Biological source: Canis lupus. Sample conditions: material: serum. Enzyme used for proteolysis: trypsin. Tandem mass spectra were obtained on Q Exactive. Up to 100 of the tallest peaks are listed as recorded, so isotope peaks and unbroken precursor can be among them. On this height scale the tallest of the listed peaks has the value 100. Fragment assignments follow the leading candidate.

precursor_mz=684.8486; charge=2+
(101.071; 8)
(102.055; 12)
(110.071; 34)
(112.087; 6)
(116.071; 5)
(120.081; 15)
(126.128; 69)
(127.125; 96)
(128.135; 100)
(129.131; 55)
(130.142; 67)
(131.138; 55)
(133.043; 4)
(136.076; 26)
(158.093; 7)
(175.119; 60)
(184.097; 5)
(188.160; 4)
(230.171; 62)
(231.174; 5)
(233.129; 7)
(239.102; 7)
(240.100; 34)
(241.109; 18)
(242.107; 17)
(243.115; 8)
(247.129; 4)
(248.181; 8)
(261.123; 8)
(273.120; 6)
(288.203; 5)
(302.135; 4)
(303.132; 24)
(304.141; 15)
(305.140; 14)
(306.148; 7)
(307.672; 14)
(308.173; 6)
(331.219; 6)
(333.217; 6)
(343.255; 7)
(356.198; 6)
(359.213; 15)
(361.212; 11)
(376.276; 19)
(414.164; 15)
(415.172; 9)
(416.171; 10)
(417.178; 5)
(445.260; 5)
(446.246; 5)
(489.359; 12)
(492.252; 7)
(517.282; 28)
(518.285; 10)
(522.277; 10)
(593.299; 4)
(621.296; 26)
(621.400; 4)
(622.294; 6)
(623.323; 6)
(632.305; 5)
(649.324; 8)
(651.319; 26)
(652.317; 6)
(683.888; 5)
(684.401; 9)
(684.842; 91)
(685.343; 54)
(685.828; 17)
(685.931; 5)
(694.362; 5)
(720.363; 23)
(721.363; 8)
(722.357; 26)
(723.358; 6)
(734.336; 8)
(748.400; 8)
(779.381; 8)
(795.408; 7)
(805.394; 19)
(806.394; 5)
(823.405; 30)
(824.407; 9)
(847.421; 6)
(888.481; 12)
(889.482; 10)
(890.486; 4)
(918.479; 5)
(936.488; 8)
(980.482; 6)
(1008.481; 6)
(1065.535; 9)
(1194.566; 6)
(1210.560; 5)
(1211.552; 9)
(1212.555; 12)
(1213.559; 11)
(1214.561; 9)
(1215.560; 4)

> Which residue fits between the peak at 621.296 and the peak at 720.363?
It works out to 99.067, which fits valine (V) (residue mass 99.068).

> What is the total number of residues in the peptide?
Number of residues: 9.

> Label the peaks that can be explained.
175.119 (y1 +R); 649.324 (y5); 748.400 (y6 +V); 1008.481 (y8 +ME); 361.212 (b1 +[+229.1629]-M); 492.252 (b2 +M); 621.296 (b3 +E); 720.363 (b4 +V); 980.482 (b6 +PY); 1194.566 (b8 +VD); 158.093 (y1-NH3); 273.120 (y2-NH3); 632.305 (y5-NH3); 333.217 (a1); 593.299 (a3); 684.842 (precursor 2+); 102.055 (Imm-E); 112.087 (Imm-R-NH3); 136.076 (Imm-Y); 230.171 (cleaved tag); 126.128 (reporter); 127.125 (reporter); 128.135 (reporter); 129.131 (reporter); 130.142 (reporter); 131.138 (reporter); 231.174 (cleaved tag isotope); 622.294 (b3 isotope); 685.343 (precursor 2+ isotope); 721.363 (b4 isotope)

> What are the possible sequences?
[+229.1629]-MMEVPYVDR (secure, 99%)